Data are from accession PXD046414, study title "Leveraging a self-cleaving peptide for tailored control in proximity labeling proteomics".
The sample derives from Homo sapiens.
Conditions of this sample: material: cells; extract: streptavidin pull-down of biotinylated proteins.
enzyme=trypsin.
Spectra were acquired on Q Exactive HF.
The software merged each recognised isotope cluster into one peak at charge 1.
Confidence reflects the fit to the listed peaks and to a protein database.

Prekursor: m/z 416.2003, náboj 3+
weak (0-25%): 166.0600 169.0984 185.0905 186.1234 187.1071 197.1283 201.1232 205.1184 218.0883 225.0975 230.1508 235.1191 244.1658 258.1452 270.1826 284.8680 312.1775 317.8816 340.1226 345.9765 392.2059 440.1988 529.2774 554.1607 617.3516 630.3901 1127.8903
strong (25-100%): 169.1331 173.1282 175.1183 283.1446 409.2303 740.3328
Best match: FYPVSEDPHR, 0.90
Formula: C57H79N15O17
Calculated monoisotopic mass: 1245.5778 Da
Precursor error: +1.0 ppm
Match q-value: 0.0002
From protein: Histone-lysine N-methyltransferase 2D (KMT2D, O14686)
Protein positions: 2906-2915
Species: Homo sapiens
Residues the ladder does not order: F1-V4, S5-D7
Peak assignments:
mz,ion
175.1183,y1+
312.1775,y2+
409.2303,y3+
205.1184,y3++
740.3328,y6+
392.2059,y3-NH3+
283.1446,a2+
169.0984,int(VS-H2O)
169.1331,int(PV-CO)
187.1071,int(VS)
197.1283,int(PV)
235.1191,int(PH)